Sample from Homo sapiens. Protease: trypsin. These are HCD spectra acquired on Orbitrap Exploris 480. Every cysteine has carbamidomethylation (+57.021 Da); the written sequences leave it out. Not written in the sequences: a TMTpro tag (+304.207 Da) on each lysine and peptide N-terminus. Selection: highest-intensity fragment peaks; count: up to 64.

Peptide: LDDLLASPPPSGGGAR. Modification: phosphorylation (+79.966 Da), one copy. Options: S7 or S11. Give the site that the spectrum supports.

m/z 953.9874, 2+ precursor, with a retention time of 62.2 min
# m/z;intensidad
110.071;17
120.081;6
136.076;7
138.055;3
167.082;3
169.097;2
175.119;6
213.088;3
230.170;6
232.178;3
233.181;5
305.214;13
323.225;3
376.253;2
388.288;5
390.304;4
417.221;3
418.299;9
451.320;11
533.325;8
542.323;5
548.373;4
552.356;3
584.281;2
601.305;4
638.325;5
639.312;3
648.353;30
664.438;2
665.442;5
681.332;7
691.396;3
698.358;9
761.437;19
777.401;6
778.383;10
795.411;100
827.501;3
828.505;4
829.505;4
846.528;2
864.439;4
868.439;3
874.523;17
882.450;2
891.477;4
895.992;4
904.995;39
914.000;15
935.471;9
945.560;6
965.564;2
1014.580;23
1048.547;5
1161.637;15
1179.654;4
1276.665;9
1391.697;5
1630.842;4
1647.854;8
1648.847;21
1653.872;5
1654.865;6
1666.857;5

Localized to S7: LDDLLAS(+79.97)PPPSGGGAR. y7 at 601.305, y8 at 698.358 and y9 at 795.411: consistent with S7, not with S11.

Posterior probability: 0.99
Ions assigned: y1 = 175.119; cleaved tag = 305.214; a1 = 390.304; y5 = 417.221; b1 = 418.299; b2 = 533.325; y7-NH3 = 584.281; y7 = 601.305; b3 = 648.353; y8-NH3 = 681.332; y8 = 698.358; b4 = 761.437; y9-H2O = 777.401; y9-NH3 = 778.383; y9 = 795.411; a5 = 846.528; y10-H3PO4 = 864.439; b5 = 874.523; precursor-H3PO4(2+) = 904.995; y11-H3PO4 = 935.471; b6 = 945.560; b7-H3PO4 = 1014.580; y12-H3PO4 = 1048.547; y13-H3PO4 = 1161.637; y14-H3PO4 = 1276.665; y15-H3PO4 = 1391.697